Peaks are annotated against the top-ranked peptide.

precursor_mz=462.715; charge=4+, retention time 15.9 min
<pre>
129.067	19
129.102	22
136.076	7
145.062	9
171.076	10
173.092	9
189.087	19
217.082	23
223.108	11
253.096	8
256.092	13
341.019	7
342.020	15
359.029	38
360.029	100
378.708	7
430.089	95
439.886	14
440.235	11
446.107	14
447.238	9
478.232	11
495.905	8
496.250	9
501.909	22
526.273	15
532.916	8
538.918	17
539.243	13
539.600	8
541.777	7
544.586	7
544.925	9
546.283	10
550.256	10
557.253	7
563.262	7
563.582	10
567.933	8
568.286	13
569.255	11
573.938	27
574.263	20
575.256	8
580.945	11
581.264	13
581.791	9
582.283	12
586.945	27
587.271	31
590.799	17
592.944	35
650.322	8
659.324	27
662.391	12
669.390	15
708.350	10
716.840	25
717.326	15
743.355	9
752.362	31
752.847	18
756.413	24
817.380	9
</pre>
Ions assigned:
  592.94 y17^3
  752.36 y14^2
  586.95 b17^3
  659.32 y12^2
  573.94 y16^3
  716.84 y13^2
  756.41 y7
  501.91 y14^3
  129.07 b2
  590.80 y11^2
  526.27 y10^2
  669.39 y6
  439.89 y12^3
  582.28 y11-NH3^2
  440.24 y4
  478.23 y13^3
  544.93 y15^3
  447.24 y8^2
  743.36 y14-H2O^2
  581.79 y11-H2O^2
  650.32 y12-H2O^2
  378.71 y7^2
Likeliest peptide: AGSEADHEGTHSTKRGHA
Posterior probability: 0.99
Lower-ranked matches: none close
Intensity explained: 35%; Backbone bonds with an ion: 13 of 17; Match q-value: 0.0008; From protein: Fibrinogen alpha chain (FGA, P02671); Residues: 607-624; Species: Homo sapiens

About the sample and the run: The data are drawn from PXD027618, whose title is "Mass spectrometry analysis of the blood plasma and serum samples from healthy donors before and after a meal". Sample species: Homo sapiens. Sample details: material: blood serum; clinical group: healthy; extract: endogenous peptides (below 10 kDa ultrafiltrate, C18 desalted). Protease: none. The measurements were made on Q Exactive HF.